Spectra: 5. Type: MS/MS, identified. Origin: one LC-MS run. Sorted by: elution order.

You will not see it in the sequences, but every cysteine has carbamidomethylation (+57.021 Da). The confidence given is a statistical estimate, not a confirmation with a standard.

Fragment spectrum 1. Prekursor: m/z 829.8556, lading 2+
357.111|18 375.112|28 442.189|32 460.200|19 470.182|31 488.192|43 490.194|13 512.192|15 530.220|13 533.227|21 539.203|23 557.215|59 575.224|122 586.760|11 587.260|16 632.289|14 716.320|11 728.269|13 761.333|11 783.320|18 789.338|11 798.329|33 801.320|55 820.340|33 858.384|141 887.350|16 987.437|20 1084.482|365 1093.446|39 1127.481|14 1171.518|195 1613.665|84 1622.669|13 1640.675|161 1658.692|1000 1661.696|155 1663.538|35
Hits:
1. DGDSLSPEPEVDQDR, probability 99%
Molecular formula: C66H103N19O31 | Calculated monoisotopic mass: 1657.7067 Da | From protein: Cation efflux protein transmembrane domain-containing protein (PDIGIT_LOCUS10073, A0A9W4XX25)
Peaks accounted for: y4 = 533.227; y5 = 632.289; y6 = 761.333; y7 = 858.384; y8 = 987.437; y9 = 1084.482; y10 = 1171.518; b4 = 375.112; b5 = 488.192; b6 = 575.224; b8 = 801.320; b4-H2O = 357.111; b5-H2O = 470.182; b6-H2O = 557.215; b8-H2O = 783.320; a5 = 460.200; p = 1658.692

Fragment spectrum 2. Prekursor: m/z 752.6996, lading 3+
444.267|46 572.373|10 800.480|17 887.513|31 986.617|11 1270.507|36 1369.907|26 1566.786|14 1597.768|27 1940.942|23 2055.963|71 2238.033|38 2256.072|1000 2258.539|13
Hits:
1. SLDTELHDDEDVSDLKPLSK, probability 90%
Molecular formula: C95H154N24O39 | Calculated monoisotopic mass: 2255.0805 Da | From protein: UDP-glucose:glycoprotein glucosyltransferase (PDIGIT_LOCUS8399, A0A9W4UGJ6)
Peaks accounted for: y5 = 572.373; y7 = 800.480; y8 = 887.513; y8^2 = 444.267; y14 = 1597.768; y17 = 1940.942; y18 = 2055.963; b11 = 1270.507; p = 2256.072

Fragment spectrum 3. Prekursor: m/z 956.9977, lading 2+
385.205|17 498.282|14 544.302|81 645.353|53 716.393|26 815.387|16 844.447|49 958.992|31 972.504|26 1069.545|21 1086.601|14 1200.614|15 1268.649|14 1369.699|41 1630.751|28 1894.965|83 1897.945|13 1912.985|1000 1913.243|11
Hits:
1. VGVELSQDLQQATPAQTK, probability 90%
Molecular formula: C81H137N23O30 | Calculated monoisotopic mass: 1911.9902 Da | From protein: Uncharacterized protein (PDIGIT_LOCUS13744, A0A9W4XQI3)
Peaks accounted for: y5 = 544.302; y6 = 645.353; y7 = 716.393; y8 = 844.447; y9 = 972.504; y11 = 1200.614; b4 = 385.205; b10 = 1069.545; b12 = 1268.649; b13 = 1369.699; p = 1912.985

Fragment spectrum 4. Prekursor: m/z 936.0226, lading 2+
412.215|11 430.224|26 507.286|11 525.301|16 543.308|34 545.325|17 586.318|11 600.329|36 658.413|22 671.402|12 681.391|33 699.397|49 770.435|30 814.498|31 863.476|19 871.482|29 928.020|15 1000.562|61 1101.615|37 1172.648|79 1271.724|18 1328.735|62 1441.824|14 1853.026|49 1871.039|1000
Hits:
1. LGSTAIGVATGEGVILGVEK, probability 90%
Molecular formula: C82H143N21O28 | Calculated monoisotopic mass: 1870.0411 Da | From protein: Proteasome subunit alpha type (PDIGIT_LOCUS4193, A0A9W4U7Z7)
Peaks accounted for: y5 = 545.325; y6 = 658.413; y8 = 814.498; y10 = 1000.562; y11 = 1101.615; y12 = 1172.648; y13 = 1271.724; y14 = 1328.735; y15 = 1441.824; b5 = 430.224; b6 = 543.308; b7 = 600.329; b8 = 699.397; b9 = 770.435; b10 = 871.482; b5-H2O = 412.215; b6-H2O = 525.301; b8-H2O = 681.391; a8 = 671.402; p = 1871.039

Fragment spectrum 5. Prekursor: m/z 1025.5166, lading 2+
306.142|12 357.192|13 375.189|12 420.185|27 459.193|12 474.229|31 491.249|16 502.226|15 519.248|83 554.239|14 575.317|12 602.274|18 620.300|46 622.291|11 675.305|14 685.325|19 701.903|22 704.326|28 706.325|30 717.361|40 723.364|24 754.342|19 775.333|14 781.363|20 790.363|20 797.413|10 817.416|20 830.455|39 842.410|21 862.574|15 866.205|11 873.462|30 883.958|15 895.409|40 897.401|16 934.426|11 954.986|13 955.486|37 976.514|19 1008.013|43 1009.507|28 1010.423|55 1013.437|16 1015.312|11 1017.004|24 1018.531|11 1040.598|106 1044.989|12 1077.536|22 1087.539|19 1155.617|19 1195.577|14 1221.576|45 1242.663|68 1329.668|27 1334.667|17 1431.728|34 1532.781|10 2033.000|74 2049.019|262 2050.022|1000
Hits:
1. AAYNVTTSSDPILQELAEK, probability 99%
Molecular formula: C89H144N22O33 | Calculated monoisotopic mass: 2049.0266 Da | From protein: Eukaryotic translation initiation factor 3 subunit D (PDIGIT_LOCUS5193, A0A9W4UB76)
Peaks accounted for: y7 = 830.455; y9 = 1040.598; y10 = 1155.617; y11 = 1242.663; y12 = 1329.668; b3 = 306.142; b4 = 420.185; b5 = 519.248; b6 = 620.300; b9 = 895.409; b10 = 1010.423; b5-NH3 = 502.226; b7-NH3 = 704.326; b8-H2O = 790.363; p-NH3^2 = 1017.004; p = 2050.022

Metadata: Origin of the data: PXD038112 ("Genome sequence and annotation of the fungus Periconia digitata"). Sample origin: Periconia digitata. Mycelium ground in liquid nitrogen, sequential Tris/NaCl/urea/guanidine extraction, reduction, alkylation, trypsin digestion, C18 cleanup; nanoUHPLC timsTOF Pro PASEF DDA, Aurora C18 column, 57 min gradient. Recorded for this sample: strain: Y3 (CNCM I-4278); material: mycelium. Digestion of the proteins employed trypsin. The mass spectrometer was timsTOF Pro.